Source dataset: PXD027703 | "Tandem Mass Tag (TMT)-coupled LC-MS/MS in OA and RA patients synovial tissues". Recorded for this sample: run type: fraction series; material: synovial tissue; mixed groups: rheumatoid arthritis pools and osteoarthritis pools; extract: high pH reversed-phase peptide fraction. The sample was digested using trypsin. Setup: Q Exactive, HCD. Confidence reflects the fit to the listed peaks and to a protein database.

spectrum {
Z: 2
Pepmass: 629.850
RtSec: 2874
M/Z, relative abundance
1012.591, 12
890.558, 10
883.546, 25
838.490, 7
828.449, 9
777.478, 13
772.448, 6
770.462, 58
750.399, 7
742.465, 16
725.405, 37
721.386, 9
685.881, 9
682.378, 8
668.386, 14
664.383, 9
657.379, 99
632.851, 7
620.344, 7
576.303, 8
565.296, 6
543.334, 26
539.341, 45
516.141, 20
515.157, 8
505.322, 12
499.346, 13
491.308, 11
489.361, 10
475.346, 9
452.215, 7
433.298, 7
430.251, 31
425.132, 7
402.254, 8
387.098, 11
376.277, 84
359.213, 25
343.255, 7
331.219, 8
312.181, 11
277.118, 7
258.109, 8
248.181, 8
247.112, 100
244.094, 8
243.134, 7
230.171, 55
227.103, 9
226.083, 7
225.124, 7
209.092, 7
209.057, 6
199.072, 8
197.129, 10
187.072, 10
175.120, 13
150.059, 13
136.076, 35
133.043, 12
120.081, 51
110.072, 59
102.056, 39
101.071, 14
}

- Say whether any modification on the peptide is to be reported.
  Yes: a TMT 6/10/11-plex tag on the N-terminus.

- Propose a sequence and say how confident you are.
  [+229.1629]-EAINLLEPM (confidence 0.99)

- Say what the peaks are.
  102.056: imm. E, 150.059: y1, 230.171: intact tag, 247.112: y2, 331.219: a1, 359.213: b1, 402.254: a2, 430.251: b2, 543.334: b3, 657.379: b4, 742.465: a5, 770.462: b5, 883.546: b6, 1012.591: b7

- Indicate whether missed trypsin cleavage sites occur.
  Missed cleavages: none.